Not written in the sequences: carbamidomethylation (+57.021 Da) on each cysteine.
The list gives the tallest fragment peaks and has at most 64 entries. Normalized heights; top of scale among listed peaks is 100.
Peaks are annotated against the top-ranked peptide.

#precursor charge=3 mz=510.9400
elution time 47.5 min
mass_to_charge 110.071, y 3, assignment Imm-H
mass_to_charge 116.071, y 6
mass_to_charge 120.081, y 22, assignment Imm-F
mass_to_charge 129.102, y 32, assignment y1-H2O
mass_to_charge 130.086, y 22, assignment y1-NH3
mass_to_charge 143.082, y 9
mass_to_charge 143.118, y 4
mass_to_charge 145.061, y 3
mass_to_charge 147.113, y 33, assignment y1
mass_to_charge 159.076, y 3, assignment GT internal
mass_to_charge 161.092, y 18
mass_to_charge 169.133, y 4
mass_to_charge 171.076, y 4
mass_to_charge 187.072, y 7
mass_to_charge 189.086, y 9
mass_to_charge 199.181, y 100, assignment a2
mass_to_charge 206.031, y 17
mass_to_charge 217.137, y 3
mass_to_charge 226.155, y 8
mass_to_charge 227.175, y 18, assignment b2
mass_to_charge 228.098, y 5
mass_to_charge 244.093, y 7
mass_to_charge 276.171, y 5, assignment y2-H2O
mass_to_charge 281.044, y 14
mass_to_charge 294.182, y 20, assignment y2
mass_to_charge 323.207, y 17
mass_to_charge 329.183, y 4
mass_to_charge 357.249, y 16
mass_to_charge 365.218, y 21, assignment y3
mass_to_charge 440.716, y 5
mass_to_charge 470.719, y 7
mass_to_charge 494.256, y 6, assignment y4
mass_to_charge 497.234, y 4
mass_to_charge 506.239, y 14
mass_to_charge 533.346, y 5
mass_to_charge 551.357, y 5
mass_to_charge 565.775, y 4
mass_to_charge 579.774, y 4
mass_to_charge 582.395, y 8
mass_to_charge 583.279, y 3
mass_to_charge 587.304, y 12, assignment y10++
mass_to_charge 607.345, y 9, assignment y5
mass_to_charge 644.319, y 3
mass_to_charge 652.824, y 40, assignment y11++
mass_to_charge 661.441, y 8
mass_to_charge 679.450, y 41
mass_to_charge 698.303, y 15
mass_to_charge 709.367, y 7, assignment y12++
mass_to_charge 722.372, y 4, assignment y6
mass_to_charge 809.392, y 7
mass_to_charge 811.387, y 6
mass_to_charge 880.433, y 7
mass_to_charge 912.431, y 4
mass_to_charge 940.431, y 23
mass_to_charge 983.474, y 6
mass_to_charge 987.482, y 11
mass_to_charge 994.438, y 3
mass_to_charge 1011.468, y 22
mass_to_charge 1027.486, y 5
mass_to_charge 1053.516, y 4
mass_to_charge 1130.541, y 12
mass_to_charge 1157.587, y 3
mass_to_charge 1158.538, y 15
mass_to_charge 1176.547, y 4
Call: LIMGTHRDLEAFK
Conf.: 0.99
Modified residues: none
Calculated mass: 1529.8024 Da
Measured neutral mass: 1529.798 Da

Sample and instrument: Species sampled: Homo sapiens. Enzyme: trypsin. Fragmentation was done with HCD.